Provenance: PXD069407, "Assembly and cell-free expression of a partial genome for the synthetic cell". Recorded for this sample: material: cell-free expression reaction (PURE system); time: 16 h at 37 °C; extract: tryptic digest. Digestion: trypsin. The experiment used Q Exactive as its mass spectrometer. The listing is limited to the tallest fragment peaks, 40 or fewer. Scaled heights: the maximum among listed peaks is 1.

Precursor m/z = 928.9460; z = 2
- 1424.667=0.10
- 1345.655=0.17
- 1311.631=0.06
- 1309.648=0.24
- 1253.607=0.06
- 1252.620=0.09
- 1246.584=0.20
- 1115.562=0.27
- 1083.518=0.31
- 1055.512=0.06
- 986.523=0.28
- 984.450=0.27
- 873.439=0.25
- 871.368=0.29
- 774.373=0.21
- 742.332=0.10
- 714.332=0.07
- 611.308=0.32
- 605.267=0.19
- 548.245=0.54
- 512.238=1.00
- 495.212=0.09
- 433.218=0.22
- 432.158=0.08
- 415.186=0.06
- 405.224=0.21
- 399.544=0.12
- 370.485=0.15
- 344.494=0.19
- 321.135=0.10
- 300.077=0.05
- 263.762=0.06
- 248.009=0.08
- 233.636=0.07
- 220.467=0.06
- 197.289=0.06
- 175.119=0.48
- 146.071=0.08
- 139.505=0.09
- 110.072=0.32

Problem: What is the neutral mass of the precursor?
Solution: 1855.877 Da, which is the difference m/z − 1.00728 multiplied by 2.

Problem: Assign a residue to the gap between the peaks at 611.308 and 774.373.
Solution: The distance between the peaks is 163.065, which fits the residue mass of tyrosine (Y), 163.063.

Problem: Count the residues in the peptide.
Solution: A total of 16 residues.

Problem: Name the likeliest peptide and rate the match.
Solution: [-17.0265]-QLAHDGHELVYVPCHR 0.99

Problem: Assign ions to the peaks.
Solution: 110.072 imm H; 175.119 y1; 405.224 a4; 415.186 y3; 433.218 b4; 495.212 y4-NH3; 512.238 y4; 548.245 b5; 605.267 b6; 611.308 y5; 714.332 a7; 742.332 b7; 774.373 y6; 871.368 b8; 873.439 y7; 984.450 b9; 986.523 y8; 1083.518 b10; 1115.562 y9; 1246.584 b11; 1252.620 y10; 1309.648 y11; 1345.655 b12; 1424.667 y12

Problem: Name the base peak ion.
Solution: m/z 512.238 represents y4, namely the last 4 residues (PCHR), charge 1+.

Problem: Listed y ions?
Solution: y1, y3, y4, y5, y6, y7, y8, y9, y10, y11 and y12.

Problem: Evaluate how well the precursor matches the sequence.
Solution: Using the theoretical m/z of 928.9467, one obtains an error of -0.7 ppm.

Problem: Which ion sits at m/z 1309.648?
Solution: The peak at m/z 1309.648 belongs to y11, i.e. the last 11 residues (GHELVYVPCHR), charge 1+.